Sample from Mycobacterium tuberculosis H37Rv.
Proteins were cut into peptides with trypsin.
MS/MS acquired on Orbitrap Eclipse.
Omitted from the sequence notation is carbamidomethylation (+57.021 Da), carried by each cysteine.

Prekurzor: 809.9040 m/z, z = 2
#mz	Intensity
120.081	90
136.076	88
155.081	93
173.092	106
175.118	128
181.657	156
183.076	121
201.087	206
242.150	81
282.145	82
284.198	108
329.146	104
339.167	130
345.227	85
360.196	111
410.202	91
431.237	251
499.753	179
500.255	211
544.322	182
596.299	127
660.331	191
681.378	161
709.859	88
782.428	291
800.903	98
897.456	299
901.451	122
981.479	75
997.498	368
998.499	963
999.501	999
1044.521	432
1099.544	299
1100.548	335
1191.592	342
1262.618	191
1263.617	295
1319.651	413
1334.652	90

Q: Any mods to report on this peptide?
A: Negative.

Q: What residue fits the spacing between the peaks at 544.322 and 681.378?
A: The gap equals 137.056 and corresponds to histidine (H), which has a residue mass of 137.059.

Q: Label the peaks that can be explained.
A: 120.081: Imm-F, 173.092: a2, 175.118: y1, 183.076: b2-H2O, 201.087: b2, 282.145: b3-H2O, 339.167: b4-H2O, 360.196: y3, 410.202: b5-H2O, 431.237: y4, 544.322: y5, 596.299: y10^2, 660.331: y12^2, 681.378: y6, 709.859: y13^2, 782.428: y7, 800.903: precursor-H2O^2, 897.456: y8, 1044.521: y9, 1191.592: y10, 1262.618: y11, 1263.617: y11+i, 1319.651: y12

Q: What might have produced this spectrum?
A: EAVGAFFDTHIAANR
Match probability: 0.99

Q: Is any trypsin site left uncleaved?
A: No site was missed.

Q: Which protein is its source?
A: Conserved protein (Rv0760c, I6WZD7), residues 58 to 72.

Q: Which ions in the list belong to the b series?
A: b2.